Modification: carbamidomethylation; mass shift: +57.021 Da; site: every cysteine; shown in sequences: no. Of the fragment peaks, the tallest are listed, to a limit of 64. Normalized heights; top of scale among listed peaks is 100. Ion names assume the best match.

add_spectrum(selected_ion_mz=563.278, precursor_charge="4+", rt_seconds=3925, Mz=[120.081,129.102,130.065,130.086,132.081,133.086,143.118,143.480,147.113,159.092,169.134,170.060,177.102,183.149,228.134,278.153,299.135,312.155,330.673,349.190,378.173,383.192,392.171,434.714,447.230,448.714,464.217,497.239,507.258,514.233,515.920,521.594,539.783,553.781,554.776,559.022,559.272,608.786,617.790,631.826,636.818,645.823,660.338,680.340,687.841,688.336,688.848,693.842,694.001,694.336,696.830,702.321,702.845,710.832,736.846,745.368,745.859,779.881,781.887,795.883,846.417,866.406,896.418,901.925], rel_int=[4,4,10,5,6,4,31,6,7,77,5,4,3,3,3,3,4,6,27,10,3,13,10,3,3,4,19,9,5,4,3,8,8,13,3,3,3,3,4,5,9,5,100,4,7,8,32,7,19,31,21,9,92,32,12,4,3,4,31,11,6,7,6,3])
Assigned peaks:
ion	m/z
y1+ +K	147.11
y2+ +M	278.15
y3+ +A	349.19
y4+ +D	464.22
y6+ +PV	660.34
y6++	330.67
y7+ +W	846.42
b3+ +GLG	228.13
b8+	896.42
y1-H2O+	129.10
y1-NH3+	130.09
a2+	143.12
p-NH3++++	559.02
int PSN	299.14
int PVD	312.16
int PVDA	383.19
int PVDAM	514.23
imm(F)	120.08
imm(W)	159.09
p-NH3++++ 13C	559.27
Matches: {"GLGFLQEIPIPSNWPVDAMK with a calcium ion in place of two protons (+37.947 Da) (unlocalised)": 0.40}
Observed mass: 2249.083 Da

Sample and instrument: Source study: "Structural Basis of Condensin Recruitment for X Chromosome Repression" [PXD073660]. Species sampled: Caenorhabditis elegans. Sample conditions: treatment: BS3 cross-linking; dose: 0.5 mM BS3; extract: in-gel trypsin digest of cross-linked bands. Peptides were produced with trypsin as the protease. The instrument in this experiment was Orbitrap Ascend.